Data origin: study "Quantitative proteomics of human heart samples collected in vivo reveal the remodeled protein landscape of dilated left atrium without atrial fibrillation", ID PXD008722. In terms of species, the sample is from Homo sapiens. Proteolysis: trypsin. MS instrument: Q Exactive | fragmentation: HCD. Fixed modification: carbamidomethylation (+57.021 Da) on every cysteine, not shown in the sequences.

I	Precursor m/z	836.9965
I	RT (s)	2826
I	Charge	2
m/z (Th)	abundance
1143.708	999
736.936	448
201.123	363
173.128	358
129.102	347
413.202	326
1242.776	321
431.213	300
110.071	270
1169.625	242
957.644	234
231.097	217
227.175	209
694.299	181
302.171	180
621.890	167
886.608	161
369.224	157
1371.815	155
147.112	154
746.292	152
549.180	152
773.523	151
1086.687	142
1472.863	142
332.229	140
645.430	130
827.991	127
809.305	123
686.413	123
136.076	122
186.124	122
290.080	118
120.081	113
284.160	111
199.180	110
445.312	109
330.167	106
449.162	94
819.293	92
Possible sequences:
1. SITEVGEALKTVLGKK (0.99)
Modifications: none | Backbone bonds with an ion: 12 of 15 | Taxon: Homo sapiens | Observed mass: 1671.978 Da | Order not fixed by the main ion series: S1-I2, T11-V12, G14-K15
Identified fragments:
| m/z | ion |
|---|---|
| 1143.708 | y11 |
| 736.936 | y14++ |
| 201.123 | b2 |
| 173.128 | a2 |
| 129.102 | y1-H2O |
| 413.202 | b4-H2O |
| 1242.776 | y12 |
| 431.213 | b4 |
| 957.644 | y9 |
| 231.097 | int(TE) |
| 302.171 | b3 |
| 621.890 | y12++ |
| 886.608 | y8 |
| 1371.815 | y13 |
| 147.112 | y1 |
| 773.523 | y7 |
| 1086.687 | y10 |
| 1472.863 | y14 |
| 332.229 | y3 |
| 645.430 | y6 |
| 827.991 | precursor-H2O++ |
| 686.413 | y13++ |
| 186.124 | int(GK) |
| 284.160 | b3-H2O |
| 445.312 | y4 |
| 330.167 | int(TEV) |